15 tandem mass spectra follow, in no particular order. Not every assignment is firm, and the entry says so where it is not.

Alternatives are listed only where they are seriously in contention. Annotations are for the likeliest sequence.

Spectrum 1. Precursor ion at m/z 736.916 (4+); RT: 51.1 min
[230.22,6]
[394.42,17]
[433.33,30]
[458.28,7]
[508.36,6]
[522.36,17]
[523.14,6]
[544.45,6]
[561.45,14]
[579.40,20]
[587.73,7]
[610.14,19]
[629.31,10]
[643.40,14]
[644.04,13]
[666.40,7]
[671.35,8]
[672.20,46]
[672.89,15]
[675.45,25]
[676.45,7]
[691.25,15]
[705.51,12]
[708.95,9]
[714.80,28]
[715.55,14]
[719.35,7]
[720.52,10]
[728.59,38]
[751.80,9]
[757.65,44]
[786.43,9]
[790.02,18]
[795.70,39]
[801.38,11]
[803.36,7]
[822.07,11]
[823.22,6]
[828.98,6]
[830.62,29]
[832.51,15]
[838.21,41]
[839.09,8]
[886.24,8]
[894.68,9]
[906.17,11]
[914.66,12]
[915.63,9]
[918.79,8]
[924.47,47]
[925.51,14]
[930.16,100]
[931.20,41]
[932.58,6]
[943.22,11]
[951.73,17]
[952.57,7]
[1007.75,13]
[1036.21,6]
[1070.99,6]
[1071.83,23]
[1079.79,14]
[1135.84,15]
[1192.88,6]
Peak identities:
- 394.42: b3++
- 433.33: y2
- 458.28: b5++
- 522.36: b6++
- 544.45: y3-NH3
- 561.45: y3
- 579.40: b7++
- 643.40: b8++
- 672.20: b9++ or b13+++
- 675.45: y4
- 676.45: y4 isotope
- 691.25: b14+++
- 757.65: b16+++
- 786.43: y5-NH3
- 795.70: b17+++
- 803.36: y5
- 830.62: y12++
- 838.21: b18+++
- 894.68: y13++
- 914.66: b11++
- 951.73: y14++
- 1007.75: b13++
- 1036.21: b14++
- 1071.83: b15++
- 1079.79: y17++
- 1135.84: b16++
- 1192.88: b17++
Interpretation: [+229.1629]-K[+229.1629]AEGAQNQGQK[+229.1629]GEGAQNQGK[+229.1629]
ID confidence: very high, 99%

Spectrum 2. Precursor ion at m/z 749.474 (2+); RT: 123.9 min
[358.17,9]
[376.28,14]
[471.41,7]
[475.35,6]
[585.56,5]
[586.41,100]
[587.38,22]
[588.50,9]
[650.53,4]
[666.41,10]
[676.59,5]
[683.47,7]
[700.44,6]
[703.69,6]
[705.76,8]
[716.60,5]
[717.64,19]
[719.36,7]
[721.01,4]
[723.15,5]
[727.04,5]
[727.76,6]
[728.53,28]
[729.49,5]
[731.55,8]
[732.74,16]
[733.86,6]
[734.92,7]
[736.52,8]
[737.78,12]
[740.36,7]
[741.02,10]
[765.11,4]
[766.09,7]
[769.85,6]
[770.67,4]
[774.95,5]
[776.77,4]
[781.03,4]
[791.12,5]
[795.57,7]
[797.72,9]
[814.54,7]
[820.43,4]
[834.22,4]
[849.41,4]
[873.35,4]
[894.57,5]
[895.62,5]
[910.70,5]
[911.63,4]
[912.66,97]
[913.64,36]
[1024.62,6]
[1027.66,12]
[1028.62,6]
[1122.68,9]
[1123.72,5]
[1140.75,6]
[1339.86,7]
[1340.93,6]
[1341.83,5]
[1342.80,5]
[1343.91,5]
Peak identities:
- 358.17: b1
- 376.28: y1
- 471.41: b2
- 475.35: y2
- 586.41: b3
- 587.38: b3 isotope
- 588.50: y3
- 666.41: b4-NH3
- 683.47: b4
- 895.62: y6-NH3
- 910.70: b6
- 912.66: y6
- 913.64: y6 isotope
- 1027.66: y7
- 1028.62: y7 isotope
- 1122.68: b8
- 1140.75: y8
Interpretation: [+229.1629]-QLDPNLLVK[+229.1629]
ID confidence: very high, 99%

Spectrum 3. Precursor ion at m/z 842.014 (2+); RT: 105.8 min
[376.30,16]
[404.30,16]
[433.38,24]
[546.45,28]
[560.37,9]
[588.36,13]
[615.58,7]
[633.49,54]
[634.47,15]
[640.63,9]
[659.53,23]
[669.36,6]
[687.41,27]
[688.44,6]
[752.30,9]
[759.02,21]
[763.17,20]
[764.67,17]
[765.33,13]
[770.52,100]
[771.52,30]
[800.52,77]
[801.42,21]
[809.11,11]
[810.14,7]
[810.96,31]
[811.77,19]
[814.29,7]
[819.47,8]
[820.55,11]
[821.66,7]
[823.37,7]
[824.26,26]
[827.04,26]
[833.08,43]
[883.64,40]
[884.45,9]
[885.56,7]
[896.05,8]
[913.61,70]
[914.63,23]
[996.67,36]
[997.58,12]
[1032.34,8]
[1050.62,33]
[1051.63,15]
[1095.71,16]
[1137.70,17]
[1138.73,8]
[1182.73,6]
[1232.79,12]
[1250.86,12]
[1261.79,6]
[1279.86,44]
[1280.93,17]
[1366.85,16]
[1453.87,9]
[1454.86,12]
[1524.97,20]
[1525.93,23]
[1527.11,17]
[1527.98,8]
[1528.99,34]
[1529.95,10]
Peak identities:
- 376.30: y1 or a2
- 404.30: b2
- 433.38: y2
- 546.45: y3
- 560.37: a4
- 588.36: b4
- 615.58: y4-H2O
- 633.49: y4
- 634.47: y4 isotope
- 640.63: y10++
- 659.53: a5
- 669.36: b5-H2O
- 687.41: b5
- 688.44: b5 isotope
- 770.52: y5
- 771.52: y5 isotope
- 800.52: b6
- 801.42: b6 isotope
- 833.08: precursor-H2O++
- 883.64: y6
- 884.45: y6 isotope
- 913.61: b7
- 914.63: b7 isotope
- 996.67: y7
- 997.58: y7 isotope
- 1050.62: b8
- 1051.63: b8 isotope
- 1095.71: y8
- 1137.70: b9
- 1138.73: b9 isotope
- 1182.73: y9
- 1232.79: b10-H2O
- 1250.86: b10
- 1261.79: y10-H2O
- 1279.86: y10
- 1280.93: y10 isotope
- 1366.85: y11
Interpretation: [+229.1629]-SSPSVLIHSLGK[+229.1629]
ID confidence: very high, 99%

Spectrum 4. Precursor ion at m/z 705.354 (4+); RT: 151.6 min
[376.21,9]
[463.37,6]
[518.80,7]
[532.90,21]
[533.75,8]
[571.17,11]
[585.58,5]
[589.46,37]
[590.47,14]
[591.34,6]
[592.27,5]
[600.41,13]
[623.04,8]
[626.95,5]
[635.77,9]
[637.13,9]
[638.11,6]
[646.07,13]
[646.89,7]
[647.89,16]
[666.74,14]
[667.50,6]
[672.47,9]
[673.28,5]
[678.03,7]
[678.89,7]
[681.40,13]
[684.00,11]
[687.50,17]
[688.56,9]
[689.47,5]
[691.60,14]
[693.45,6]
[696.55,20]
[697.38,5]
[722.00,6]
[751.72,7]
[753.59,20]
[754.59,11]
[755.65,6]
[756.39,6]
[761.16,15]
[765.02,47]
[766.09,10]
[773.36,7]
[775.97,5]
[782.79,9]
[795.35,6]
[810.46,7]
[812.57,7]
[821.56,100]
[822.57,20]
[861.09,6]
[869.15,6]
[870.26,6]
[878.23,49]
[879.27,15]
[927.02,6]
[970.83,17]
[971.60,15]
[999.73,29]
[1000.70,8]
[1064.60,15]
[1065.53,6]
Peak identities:
- 589.46: b8++
- 600.41: y10++
- 635.77: y11++
- 647.89: y16+++
- 693.45: y6-H2O
- 765.02: y13++
- 810.46: b12++
- 821.56: b5 or y14++
- 861.09: b13++
- 878.23: y15++
- 999.73: y17++
- 1064.60: b7
- 1065.53: b7 isotope
Interpretation: [+229.1629]-MFEAIGWILEEATEEETALHNR
ID confidence: high, 90%

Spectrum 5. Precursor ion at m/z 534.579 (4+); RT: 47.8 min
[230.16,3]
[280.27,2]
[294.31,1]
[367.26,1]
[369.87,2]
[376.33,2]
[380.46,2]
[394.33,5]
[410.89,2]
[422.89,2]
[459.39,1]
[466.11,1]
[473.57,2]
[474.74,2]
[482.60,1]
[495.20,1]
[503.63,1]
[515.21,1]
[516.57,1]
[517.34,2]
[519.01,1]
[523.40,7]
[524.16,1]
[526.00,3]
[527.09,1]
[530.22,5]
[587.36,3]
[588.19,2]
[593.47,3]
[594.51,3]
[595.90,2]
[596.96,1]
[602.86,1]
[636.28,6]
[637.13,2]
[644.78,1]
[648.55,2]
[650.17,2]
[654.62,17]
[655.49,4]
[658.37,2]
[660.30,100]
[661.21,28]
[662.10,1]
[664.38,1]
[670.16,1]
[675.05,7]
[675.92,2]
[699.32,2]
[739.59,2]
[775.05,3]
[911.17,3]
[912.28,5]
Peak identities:
- 394.33: b3++
- 473.57: b5++
- 530.22: precursor-H2O++++
- 595.90: y6++
- 675.05: y8++
- 775.05: y10++
Interpretation: [+229.1629]-K[+229.1629]AEGTQNQSK[+229.1629]K[+229.1629]
ID confidence: very high, 99%

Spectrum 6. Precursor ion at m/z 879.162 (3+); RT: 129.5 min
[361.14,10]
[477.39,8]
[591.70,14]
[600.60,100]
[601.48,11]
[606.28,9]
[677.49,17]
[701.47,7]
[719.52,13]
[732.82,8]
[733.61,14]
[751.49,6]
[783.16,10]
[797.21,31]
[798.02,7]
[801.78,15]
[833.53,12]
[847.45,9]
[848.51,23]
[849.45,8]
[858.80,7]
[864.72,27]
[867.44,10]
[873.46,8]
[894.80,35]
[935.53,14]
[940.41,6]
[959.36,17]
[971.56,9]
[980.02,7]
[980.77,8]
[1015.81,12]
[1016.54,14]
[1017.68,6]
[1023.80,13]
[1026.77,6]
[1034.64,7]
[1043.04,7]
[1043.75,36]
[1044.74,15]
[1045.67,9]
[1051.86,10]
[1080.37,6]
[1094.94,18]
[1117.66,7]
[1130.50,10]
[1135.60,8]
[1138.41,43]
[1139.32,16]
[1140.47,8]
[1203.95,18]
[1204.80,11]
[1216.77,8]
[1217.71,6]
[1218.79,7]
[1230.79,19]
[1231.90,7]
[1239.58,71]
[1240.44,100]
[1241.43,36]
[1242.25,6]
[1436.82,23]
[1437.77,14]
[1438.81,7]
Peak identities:
- 361.14: b1
- 477.39: y2
- 600.60: y9++
- 606.28: b4
- 677.49: y4
- 719.52: b5
- 797.21: b13++
- 801.78: y13++
- 833.53: y6
- 848.51: b6
- 849.45: b6 isotope
- 873.46: precursor-H2O+++
- 894.80: y15++
- 935.53: b7
- 959.36: y16++
- 980.02: b17++
- 1015.81: y17++
- 1016.54: b8-H2O
- 1017.68: b8-H2O isotope
- 1023.80: b18++
- 1026.77: y8-NH3
- 1034.64: b8
- 1043.75: y8
- 1044.74: y8 isotope
- 1080.37: b19++
- 1094.94: y19++
- 1117.66: b9-H2O
- 1130.50: b20++
- 1135.60: b9
- 1138.41: y20++
- 1216.77: b10-H2O
- 1217.71: b10-H2O isotope
- 1436.82: b12
- 1437.77: b12 isotope
Interpretation: [+229.1629]-MSSALESVTVSDRPLGVSITK[+229.1629]
ID confidence: very high, 99%

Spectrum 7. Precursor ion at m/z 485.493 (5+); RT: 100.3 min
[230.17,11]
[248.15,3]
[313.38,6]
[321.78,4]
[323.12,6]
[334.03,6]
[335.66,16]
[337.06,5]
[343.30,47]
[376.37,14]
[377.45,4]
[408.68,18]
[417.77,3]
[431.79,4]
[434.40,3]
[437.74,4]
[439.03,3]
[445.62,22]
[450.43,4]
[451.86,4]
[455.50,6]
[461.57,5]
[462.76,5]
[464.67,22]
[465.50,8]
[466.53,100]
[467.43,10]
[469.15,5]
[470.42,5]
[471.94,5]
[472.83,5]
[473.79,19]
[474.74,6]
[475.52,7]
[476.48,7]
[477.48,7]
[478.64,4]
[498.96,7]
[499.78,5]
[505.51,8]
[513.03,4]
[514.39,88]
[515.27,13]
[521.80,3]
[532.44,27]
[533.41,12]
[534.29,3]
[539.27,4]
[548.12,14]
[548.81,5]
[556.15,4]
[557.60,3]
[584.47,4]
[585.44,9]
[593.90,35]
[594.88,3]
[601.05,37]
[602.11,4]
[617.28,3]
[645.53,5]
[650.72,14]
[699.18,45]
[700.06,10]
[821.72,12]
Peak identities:
- 335.66: b4++
- 376.37: y1
- 377.45: y1 isotope
- 466.53: y11+++
- 475.52: y2
- 514.39: b5++ or y3-H2O
- 532.44: y3
- 548.12: b11+++
- 557.60: y8++
- 593.90: b12+++
- 601.05: y9++
- 645.53: y4
- 650.72: y10++ or b14+++
- 699.18: y11++
- 821.72: b11++
Interpretation: [+229.1629]-TSDHK[+229.1629]PVSALFHIGVK[+229.1629]
ID confidence: very high, 99%

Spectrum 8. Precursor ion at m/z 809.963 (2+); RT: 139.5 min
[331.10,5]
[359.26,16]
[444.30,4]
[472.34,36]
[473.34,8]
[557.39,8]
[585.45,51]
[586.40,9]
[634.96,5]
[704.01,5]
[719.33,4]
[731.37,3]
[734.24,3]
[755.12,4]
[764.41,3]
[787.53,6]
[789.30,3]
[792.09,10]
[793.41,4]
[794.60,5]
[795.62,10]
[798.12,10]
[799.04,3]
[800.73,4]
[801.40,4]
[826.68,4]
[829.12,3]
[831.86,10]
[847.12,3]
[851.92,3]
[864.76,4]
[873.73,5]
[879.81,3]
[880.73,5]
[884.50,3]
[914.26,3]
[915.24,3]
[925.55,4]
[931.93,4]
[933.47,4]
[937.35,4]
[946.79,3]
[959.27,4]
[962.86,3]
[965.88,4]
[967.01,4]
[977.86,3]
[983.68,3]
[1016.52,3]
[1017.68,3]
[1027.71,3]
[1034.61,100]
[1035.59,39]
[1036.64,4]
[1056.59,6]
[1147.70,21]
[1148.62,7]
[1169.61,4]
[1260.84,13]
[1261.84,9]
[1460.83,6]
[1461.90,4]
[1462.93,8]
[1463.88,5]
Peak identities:
- 359.26: b1
- 444.30: a2
- 472.34: b2
- 473.34: b2 isotope
- 557.39: a3
- 585.45: b3
- 586.40: b3 isotope
- 793.41: y7
- 826.68: b6
- 925.55: b7
- 1016.52: y10-H2O
- 1034.61: y10
- 1035.59: y10 isotope
- 1056.59: b8
- 1147.70: y11
- 1148.62: y11 isotope
- 1169.61: b9
- 1260.84: y12
- 1261.84: y12 isotope
Interpretation: [+229.1629]-ELLPGSVMLGFAR
ID confidence: very high, 99%

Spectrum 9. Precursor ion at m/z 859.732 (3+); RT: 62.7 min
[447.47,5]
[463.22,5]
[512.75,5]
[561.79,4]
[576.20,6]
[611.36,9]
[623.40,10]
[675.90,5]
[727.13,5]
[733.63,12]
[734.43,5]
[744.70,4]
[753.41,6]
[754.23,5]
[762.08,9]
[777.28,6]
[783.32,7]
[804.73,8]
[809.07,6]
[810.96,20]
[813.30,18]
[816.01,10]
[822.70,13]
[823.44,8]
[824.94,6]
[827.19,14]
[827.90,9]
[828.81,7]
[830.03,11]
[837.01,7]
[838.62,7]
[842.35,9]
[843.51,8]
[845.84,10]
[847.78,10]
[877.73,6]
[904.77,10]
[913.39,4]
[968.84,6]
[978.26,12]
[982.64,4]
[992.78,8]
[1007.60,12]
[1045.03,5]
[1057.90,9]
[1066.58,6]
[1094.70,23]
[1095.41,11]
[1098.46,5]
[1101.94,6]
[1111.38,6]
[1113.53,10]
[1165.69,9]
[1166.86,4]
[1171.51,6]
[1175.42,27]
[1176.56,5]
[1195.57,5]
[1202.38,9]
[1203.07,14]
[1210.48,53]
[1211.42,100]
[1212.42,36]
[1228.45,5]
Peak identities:
- 463.22: y2
- 512.75: b6++
- 576.20: b3-H2O
- 623.40: y3
- 675.90: b10++
- 777.28: y12++
- 783.32: b12++
- 978.26: b15++
- 1057.90: b16++
- 1094.70: y17++
- 1095.41: y7-H2O
- 1113.53: y7
- 1210.48: y8-NH3
Interpretation: [+229.1629]-C[+57.0215]GFC[+57.0215]NRPGATNTC[+57.0215]TQC[+57.0215]SK[+229.1629]
ID confidence: very high, 99%

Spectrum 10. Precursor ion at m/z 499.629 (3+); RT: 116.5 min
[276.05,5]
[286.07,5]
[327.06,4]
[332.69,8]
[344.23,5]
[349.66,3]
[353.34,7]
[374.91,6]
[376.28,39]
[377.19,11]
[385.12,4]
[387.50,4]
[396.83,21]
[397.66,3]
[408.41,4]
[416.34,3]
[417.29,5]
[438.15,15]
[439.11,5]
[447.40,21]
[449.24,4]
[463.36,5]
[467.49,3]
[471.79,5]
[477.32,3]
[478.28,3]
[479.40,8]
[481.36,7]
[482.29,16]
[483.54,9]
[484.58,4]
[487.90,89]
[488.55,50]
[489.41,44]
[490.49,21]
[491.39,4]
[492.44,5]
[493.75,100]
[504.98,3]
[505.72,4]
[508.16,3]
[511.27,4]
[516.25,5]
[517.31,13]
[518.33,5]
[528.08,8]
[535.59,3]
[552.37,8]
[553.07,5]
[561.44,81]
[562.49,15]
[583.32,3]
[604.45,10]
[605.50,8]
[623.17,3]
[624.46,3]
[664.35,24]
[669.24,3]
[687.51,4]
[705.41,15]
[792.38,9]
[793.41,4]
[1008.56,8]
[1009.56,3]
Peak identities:
- 332.69: b4++
- 353.34: y4++
- 376.28: y1
- 377.19: y1 isotope
- 396.83: b5++
- 417.29: y5++
- 438.15: b6-H2O++
- 447.40: b6++
- 493.75: precursor-H2O+++
- 517.31: b3
- 518.33: b3 isotope
- 561.44: b8++
- 604.45: y3
- 664.35: b4
- 705.41: y4
- 792.38: b5
- 793.41: b5 isotope
- 1008.56: b7
- 1009.56: b7 isotope
Interpretation: [+229.1629]-SSLFQTDLK[+229.1629]
ID confidence: very high, 99%

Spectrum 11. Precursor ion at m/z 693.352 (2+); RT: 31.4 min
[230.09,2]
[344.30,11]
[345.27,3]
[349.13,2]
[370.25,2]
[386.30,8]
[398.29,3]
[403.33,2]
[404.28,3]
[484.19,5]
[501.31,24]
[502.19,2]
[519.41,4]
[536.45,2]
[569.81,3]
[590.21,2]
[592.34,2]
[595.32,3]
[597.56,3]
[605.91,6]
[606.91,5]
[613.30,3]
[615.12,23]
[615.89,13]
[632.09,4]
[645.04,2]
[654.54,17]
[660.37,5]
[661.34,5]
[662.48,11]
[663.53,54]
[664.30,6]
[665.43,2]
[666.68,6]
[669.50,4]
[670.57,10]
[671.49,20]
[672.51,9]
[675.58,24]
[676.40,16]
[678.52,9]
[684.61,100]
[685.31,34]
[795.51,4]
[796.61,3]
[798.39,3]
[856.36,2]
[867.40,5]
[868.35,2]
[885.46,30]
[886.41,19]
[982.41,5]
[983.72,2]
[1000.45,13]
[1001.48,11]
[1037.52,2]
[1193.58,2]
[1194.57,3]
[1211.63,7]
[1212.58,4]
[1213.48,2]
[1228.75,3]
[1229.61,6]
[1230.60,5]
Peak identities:
- 349.13: y3
- 386.30: b1
- 501.31: b2
- 502.19: b2 isotope
- 595.32: y5-H2O
- 613.30: y5
- 684.61: precursor-H2O++
- 685.31: precursor-NH3++
- 798.39: y7
- 867.40: y8-H2O
- 885.46: y8
- 886.41: y8 isotope
- 982.41: y9-H2O
- 1000.45: y9
- 1037.52: b7
- 1193.58: b9-H2O
- 1194.57: b9-NH3
- 1211.63: b9
- 1212.58: b9 isotope
Interpretation: [+229.1629]-RDSQGTYSSR
ID confidence: very high, 99%

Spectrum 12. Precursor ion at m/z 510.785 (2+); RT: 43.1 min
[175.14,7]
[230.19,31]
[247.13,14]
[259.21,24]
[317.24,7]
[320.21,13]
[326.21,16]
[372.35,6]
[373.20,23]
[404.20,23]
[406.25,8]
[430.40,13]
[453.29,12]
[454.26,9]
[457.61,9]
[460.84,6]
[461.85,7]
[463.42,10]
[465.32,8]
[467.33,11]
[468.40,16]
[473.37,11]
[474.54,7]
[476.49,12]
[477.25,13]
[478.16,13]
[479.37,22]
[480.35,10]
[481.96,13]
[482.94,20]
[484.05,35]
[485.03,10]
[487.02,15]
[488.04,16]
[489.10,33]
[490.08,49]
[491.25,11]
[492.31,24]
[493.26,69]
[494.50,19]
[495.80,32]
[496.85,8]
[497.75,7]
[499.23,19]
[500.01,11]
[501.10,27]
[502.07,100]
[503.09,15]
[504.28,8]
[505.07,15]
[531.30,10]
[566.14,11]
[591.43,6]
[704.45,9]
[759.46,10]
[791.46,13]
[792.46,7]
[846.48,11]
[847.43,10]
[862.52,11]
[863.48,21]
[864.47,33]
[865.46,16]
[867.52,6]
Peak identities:
- 175.14: y1
- 317.24: b1
- 430.40: b2
- 490.08: y4
- 491.25: y4 isotope
- 502.07: precursor-H2O++
- 531.30: b3
- 591.43: y5
- 704.45: y6
- 759.46: b5
- 846.48: b6
Interpretation: [+229.1629]-SLTNNSR
ID confidence: moderate, 80%
Other contenders: [+229.1629]-SSNLQSR [very low, 10%]
Different peptides fit this precursor.

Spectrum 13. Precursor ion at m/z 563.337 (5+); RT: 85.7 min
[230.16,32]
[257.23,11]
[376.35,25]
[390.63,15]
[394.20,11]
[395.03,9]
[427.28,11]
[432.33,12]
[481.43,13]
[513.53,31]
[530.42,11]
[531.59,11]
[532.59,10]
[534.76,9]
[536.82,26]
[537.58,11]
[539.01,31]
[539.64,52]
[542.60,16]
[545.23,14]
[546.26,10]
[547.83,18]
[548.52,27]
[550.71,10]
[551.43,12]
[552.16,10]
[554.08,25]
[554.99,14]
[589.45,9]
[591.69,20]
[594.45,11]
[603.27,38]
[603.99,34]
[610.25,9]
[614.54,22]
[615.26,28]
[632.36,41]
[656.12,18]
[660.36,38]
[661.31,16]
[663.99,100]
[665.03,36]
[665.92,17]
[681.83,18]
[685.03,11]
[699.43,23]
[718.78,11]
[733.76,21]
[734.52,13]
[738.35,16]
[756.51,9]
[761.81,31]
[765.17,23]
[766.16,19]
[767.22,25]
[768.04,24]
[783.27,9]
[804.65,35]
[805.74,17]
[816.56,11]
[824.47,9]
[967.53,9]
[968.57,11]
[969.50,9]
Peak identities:
- 376.35: y1
- 432.33: b2
- 513.53: y2
- 591.69: y6++
- 614.54: y3
- 656.12: y11+++ or y7++
- 660.36: b4
- 661.31: b4 isotope
- 663.99: b12+++
- 804.65: y10++
- 816.56: b11++
- 824.47: y5
Interpretation: [+229.1629]-SDLDTSK[+229.1629]PLSEK[+229.1629]PITHK[+229.1629]
ID confidence: very high, 99%

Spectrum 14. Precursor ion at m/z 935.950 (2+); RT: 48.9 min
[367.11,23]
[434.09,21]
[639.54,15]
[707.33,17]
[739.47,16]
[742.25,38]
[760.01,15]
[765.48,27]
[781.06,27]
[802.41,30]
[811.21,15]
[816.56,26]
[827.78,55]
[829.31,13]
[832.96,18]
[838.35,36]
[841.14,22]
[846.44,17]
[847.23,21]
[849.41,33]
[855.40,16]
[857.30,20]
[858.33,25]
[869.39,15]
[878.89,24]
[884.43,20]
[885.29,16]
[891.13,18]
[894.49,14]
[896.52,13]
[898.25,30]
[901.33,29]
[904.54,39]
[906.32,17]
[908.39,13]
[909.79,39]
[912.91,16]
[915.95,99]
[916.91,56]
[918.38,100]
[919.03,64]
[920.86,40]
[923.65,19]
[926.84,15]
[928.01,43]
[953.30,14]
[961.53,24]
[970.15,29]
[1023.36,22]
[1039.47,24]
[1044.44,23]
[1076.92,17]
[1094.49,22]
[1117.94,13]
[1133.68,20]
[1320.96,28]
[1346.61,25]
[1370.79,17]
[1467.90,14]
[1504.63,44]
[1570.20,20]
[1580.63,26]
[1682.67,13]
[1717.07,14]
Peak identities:
- 367.11: b1
- 639.54: b4 or y5
- 742.25: b11++ or a5
- 884.43: b6
- 926.84: precursor-H2O++
- 1346.61: y11
- 1504.63: y13
- 1580.63: b12-NH3
Interpretation: [+229.1629]-HSANMNFSNHNNVR
ID confidence: high, 90%

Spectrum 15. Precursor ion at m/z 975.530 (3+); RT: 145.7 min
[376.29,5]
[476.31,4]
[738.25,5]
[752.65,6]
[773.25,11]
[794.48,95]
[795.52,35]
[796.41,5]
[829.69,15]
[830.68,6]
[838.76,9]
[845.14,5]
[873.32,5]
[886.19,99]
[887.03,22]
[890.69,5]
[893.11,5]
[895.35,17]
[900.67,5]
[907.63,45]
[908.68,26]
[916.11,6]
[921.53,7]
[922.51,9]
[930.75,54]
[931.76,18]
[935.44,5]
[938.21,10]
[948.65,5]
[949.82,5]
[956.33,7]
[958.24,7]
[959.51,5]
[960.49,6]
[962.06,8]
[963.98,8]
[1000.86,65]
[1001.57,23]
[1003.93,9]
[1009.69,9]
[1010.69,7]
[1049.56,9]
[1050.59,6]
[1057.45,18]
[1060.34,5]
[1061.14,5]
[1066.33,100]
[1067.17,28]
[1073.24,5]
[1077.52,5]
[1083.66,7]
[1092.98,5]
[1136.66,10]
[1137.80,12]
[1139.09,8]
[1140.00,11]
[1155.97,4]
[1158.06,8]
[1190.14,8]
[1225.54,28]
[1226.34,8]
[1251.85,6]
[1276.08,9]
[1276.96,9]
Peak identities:
- 376.29: y1
- 794.48: y5
- 795.52: y5 isotope
- 829.69: b13-H2O++
- 838.76: b13++
- 886.19: b14-H2O++ or y15-H2O++
- 895.35: y15++ or b14++
- 907.63: y6
- 908.68: y6 isotope
- 921.53: b15-H2O++
- 930.75: b15++
- 960.49: y7-H2O
- 1000.86: b17-H2O++
- 1009.69: b17++
- 1049.56: b7
- 1050.59: b7 isotope
- 1066.33: b18++
- 1136.66: y9 or b8
Interpretation: [+229.1629]-TEEAIIYSYGFATIASAIPAYSK[+229.1629]
ID confidence: high, 90%

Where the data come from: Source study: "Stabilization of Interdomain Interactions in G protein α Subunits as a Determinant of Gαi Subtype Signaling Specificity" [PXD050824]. Sample origin: Homo sapiens. On-bead tryptic digestion of proximity-labeled proteins, TMT 11-plex labeling, high-pH reversed-phase fractionation into eight fractions; nanoLC C18 50 cm, Orbitrap Fusion with multinotch SPS-MS3 quantitation. The protein sample was treated with trypsin for digestion. Note that the data were acquired on Orbitrap Fusion with CID fragmentation. Low-resolution MS/MS; allow 0.5 m/z on fragment masses.